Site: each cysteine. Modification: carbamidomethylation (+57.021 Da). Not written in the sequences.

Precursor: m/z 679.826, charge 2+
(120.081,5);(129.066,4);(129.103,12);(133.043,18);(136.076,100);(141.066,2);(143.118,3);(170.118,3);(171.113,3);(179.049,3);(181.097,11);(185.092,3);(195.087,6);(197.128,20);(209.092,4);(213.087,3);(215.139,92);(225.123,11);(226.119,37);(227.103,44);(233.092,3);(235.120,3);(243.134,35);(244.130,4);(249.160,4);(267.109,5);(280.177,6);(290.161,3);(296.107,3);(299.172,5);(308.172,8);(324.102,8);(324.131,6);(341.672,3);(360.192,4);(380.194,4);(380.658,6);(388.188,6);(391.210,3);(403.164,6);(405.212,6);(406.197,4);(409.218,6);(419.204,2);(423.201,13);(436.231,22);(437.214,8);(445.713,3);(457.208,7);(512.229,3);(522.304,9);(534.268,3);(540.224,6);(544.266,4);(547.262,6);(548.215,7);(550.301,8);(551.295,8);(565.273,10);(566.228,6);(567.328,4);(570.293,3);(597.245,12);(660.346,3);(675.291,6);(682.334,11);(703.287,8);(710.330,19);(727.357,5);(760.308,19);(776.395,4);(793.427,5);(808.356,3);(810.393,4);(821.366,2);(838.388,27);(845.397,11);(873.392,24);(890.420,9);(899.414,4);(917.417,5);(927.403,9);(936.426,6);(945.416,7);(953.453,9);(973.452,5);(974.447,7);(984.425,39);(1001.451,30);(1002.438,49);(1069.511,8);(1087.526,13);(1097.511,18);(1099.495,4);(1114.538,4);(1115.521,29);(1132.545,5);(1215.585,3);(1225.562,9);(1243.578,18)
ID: ELYCLEHGIQP
P(correct): 0.99
Chemical formula: C60H91N15O19S
Monoisotopic mass: 1357.6336 Da
Explained intensity: 64%
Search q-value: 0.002
Observed mass: 1357.637 Da
Stretches of unproven order: E1-L2, L5-E6
Peaks accounted for: imm C(cam) 133.04 | imm Y 136.08 | GI-CO internal 143.12 | GI internal 171.11 | HG internal 195.09 | a2 215.14 | b2-H2O 225.12 | y2-H2O 226.12 | y2-NH3 227.10 | b2 243.13 | y2 244.13 | EH internal 267.11 | YC-CO internal 296.11 | GIQ internal 299.17 | HGI internal 308.17 | YC internal 324.10 | EHG internal 324.13 | LEH internal 380.19 | b3-H2O 388.19 | CLE internal 403.16 | b3 406.20 | HGIQ internal 436.23 | LEHG internal 437.21 | y5-NH3 534.27 | CLEH internal 540.22 | b4-H2O 548.22 | y5 551.30 | b4 566.23 | y7-NH3 776.40 | y7 793.43 | b6 808.36 | a7 917.42 | b7-H2O 927.40 | y8-NH3 936.43 | b7 945.42 | y8 953.45 | a8 974.45 | b8-H2O 984.43 | b8 1002.44 | a9 1087.53 | b9-H2O 1097.51 | y9-NH3 1099.50 | b9 1115.52 | a10 1215.59 | b10-H2O 1225.56 | b10 1243.58

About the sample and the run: Organism(s): Trichoplusia ni. Digestion of the proteins employed Asp-N. The instrument was Orbitrap Exploris 480, and the fragmentation method was HCD.